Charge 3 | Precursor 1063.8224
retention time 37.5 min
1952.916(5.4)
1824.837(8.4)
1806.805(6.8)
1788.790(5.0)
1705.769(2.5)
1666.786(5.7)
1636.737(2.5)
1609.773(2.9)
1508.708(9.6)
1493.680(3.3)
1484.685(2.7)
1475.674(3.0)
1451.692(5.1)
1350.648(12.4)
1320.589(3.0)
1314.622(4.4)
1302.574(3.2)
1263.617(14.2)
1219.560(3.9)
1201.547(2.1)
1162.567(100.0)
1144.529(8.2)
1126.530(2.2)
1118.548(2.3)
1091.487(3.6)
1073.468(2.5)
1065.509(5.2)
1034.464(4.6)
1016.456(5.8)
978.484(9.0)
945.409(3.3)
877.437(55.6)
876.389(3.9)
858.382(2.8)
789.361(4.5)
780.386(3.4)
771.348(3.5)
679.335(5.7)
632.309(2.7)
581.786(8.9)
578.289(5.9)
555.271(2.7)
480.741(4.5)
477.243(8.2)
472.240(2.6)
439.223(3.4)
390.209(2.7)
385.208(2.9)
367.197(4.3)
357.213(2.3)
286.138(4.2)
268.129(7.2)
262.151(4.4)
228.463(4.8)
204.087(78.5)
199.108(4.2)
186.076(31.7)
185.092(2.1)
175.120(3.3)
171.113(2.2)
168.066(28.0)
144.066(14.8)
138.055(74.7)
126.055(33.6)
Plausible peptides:
#1 TPSVSTSESSAGAGTGTGTSTPSTPTTTSQSR plus O-linked sugar of composition HexNAc1 (+203.079 Da), site not determined (high, 90%)
Measured neutral mass: 3188.445 Da
Peak labels:
HexNAc fragment	138.055
HexNAc fragment	144.066
HexNAc-2H2O	168.066
a2	171.113
y1	175.120
internal-PS	185.092
HexNAc-H2O	186.076
b2	199.108
HexNAc	204.087
y2	262.151
b3-H2O	268.129
b3	286.138
a4	357.213
b4-H2O	367.197
b4	385.208
y3	390.209
y8++	439.223
b5	472.240
y4	477.243
y9-H2O++	480.741
b6-H2O	555.271
y5	578.289
y11++	581.786
y12++	632.309
y6	679.335
b8-H2O	771.348
y7	780.386
b8	789.361
b9-H2O	858.382
b9	876.389
y8	877.437
b10-H2O	945.409
y9	978.484
b11-H2O	1016.456
b11	1034.464
y10	1065.509
b12-H2O	1073.468
b12	1091.487
y11	1162.567
b14-H2O	1201.547
y12	1263.617
b15-H2O	1302.574
b15	1320.589
y13	1350.648
y14	1451.692
Y0++	1493.680
y15	1508.708
y16	1609.773
b19	1636.737
y17	1666.786
b20-H2O	1705.769
b21-H2O	1806.805
y21	1952.916

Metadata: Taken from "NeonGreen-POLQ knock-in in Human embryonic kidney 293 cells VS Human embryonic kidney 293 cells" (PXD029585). Sample: Homo sapiens. Sample details: strain: HEK-293T; material: nuclear extract; extract: mNeonGreen-Trap immunoprecipitation. Protein cleavage by trypsin. Mass spectrometer Orbitrap Exploris 480, fragmentation HCD.